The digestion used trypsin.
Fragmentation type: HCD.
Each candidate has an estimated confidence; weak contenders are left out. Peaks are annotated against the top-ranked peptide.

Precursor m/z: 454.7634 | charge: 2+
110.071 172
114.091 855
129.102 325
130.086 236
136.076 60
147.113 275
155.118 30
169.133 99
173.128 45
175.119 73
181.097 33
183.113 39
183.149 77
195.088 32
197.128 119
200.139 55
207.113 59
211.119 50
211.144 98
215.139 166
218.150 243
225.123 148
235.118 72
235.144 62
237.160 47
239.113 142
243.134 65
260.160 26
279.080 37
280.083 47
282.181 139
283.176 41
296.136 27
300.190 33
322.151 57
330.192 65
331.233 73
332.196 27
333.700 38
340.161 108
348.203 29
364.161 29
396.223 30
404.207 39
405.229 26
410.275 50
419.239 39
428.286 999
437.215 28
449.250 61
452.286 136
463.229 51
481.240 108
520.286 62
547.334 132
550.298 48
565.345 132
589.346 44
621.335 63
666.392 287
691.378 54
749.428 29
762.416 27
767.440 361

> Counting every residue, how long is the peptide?
The peptide is 8 residues long.

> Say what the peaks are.
110.07: immonium H
114.09: a1
129.10: y1-H2O
130.09: y1-NH3
147.11: y1
183.15: int(PL-CO)
200.14: y2-H2O
211.12: int(TH-CO)
211.14: int(PL)
215.14: a2
218.15: y2
225.12: b2-H2O
235.12: int(HP)
239.11: int(TH)
243.13: b2
282.18: int(PLA)
283.18: y5++
322.15: int(TTH-H2O)
331.23: y3
333.70: y6++
340.16: int(TTH)
348.20: int(HPL)
410.28: y4-H2O
419.24: int(HPLA)
428.29: y4
437.22: int(TTHP)
449.25: int(THPL)
463.23: b4-H2O
481.24: b4
565.35: y5
666.39: y6
691.38: b6
749.43: y7-H2O
762.42: b7
767.44: y7

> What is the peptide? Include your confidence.
[+42.0106]-VTTHPLAK
Estimated probability: 99%
Not ruled out: none